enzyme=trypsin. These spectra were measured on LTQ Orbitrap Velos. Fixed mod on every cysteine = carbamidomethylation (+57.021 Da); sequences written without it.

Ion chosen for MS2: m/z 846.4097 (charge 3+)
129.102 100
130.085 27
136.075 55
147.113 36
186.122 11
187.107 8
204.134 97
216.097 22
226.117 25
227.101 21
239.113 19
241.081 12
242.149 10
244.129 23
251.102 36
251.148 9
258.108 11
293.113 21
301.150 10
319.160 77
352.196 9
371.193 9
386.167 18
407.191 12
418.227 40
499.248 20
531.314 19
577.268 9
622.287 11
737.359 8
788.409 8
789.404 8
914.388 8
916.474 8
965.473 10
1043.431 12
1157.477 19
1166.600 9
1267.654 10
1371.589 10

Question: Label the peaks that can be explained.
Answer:
147.11  y1
204.13  y2
319.16  y3
418.23  y4
531.31  y5
788.41  y7
916.47  y8
1166.60  y10
1267.65  y11
244.13  b2
407.19  b3
622.29  b5
914.39  b7
1043.43  b8
1157.48  b9
1371.59  b11
129.10  y1-H2O
130.09  y1-NH3
186.12  y2-H2O
187.11  y2-NH3
301.15  y3-H2O
226.12  b2-H2O
227.10  b2-NH3
216.10  SQ internal
239.11  TH internal
242.15  LQ internal
251.10  YS internal
251.15  HL internal
258.11  QE internal
293.11  YE internal
352.20  ITH internal
371.19  LQE internal
386.17  QEQ internal
499.25  LQEQ internal
136.08  imm(Y)

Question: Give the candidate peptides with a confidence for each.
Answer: KDYSQYEENITHLQEQIVDGK - 99%

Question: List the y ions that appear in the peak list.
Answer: y1, y2, y3, y4, y5, y7, y8, y10 and y11.

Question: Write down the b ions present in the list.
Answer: b2, b3, b5, b7, b8, b9 and b11.

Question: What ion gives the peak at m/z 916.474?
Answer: The m/z 916.474 peak is y8, meaning the last 8 residues (QEQIVDGK), charge 1+.